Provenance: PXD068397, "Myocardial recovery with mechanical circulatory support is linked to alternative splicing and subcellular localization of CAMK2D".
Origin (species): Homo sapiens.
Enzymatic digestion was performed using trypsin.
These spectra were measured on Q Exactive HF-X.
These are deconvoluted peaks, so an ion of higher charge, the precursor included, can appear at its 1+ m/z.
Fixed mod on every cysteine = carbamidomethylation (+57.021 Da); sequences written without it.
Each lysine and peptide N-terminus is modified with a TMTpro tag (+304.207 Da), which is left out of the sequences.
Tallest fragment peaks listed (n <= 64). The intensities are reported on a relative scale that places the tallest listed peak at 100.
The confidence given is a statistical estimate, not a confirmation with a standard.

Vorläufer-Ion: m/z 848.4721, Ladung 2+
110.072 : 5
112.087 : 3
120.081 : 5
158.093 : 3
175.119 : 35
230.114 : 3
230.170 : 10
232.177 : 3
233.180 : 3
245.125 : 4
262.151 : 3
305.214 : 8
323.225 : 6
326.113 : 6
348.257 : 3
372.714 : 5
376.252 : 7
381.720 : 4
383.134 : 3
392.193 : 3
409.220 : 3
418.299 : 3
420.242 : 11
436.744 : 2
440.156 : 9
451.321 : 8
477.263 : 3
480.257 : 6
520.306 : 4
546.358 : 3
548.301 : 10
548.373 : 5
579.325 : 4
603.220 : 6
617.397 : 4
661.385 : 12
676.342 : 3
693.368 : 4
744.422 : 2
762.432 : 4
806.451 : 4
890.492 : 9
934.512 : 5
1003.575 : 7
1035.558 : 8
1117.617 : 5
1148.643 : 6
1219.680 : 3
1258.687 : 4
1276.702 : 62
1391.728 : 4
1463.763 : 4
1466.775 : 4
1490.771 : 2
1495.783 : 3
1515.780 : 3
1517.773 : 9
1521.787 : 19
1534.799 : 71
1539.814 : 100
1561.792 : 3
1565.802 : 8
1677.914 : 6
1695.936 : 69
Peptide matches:
1. DGALTQLNVAFSR, probability 99%
PTMs: only the fixed ones
Chemical formula: C68[13C]7H123N19[15N]2O23
Calculated monoisotopic mass: 1694.9276 Da
Precursor error: +1.2 ppm
Cleavages seen: 12 of 12
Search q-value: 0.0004
Protein match: NADPH--cytochrome P450 reductase (POR, P16435)
Protein positions: 585-597
Species: Homo sapiens
Identified fragments: 112.087 (Imm-R-NH3), 120.081 (Imm-F), 158.093 (y1-NH3), 175.119 (y1), 245.125 (y2-NH3), 262.151 (y2), 305.214 (whole tag), 392.193 (y3-NH3), 409.220 (y3), 420.242 (b1), 477.263 (b2), 480.257 (y4), 520.306 (a3), 548.301 (b3), 579.325 (y5), 661.385 (b4), 676.342 (y6-NH3), 693.368 (y6), 744.422 (b5-H2O), 762.432 (b5), 806.451 (y7), 890.492 (b6), 934.512 (y8), 1003.575 (b7), 1035.558 (y9), 1117.617 (b8), 1148.643 (y10), 1219.680 (y11), 1258.687 (y12-H2O), 1276.702 (y12), 1695.936 (precursor)